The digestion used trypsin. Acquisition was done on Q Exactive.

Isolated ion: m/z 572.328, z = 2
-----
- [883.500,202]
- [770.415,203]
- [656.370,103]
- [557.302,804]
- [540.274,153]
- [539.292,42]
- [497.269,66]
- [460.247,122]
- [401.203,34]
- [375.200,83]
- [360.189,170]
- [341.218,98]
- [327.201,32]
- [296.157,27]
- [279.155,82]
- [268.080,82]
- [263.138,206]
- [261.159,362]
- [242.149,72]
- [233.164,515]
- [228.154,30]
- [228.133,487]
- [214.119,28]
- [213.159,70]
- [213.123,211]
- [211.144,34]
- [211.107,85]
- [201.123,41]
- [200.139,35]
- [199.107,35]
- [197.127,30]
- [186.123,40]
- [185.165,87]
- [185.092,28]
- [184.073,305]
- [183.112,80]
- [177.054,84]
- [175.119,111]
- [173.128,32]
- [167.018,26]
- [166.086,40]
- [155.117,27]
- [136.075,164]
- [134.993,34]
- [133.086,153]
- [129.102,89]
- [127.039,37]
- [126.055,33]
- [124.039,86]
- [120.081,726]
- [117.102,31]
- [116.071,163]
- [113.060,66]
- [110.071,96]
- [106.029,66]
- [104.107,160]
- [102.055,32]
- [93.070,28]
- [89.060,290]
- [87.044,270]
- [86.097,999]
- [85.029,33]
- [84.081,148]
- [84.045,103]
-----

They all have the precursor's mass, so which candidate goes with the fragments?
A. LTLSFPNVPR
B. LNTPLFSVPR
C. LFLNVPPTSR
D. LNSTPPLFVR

C. Count the b and y ions that match: 1 for A, 2 for B, 8 for C and 2 for D.

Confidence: firm, 99%
Fragment matches: 175.119 [y1], 460.247 [y4], 557.302 [y5], 279.155 [y5(2+)], 656.370 [y6], 770.415 [y7], 883.500 [y8], 261.159 [b2], 539.292 [y5-H2O], 540.274 [y5-NH3], 233.164 [a2], 186.123 [int NV-CO], 197.127 [int VP], 199.107 [int PT], 200.139 [int LN-CO], 214.119 [int NV], 228.133 [int LN], 296.157 [int PPT], 327.201 [int LNV], 375.200 [int FLN], 86.097 [imm(L/I)], 120.081 [imm(F)]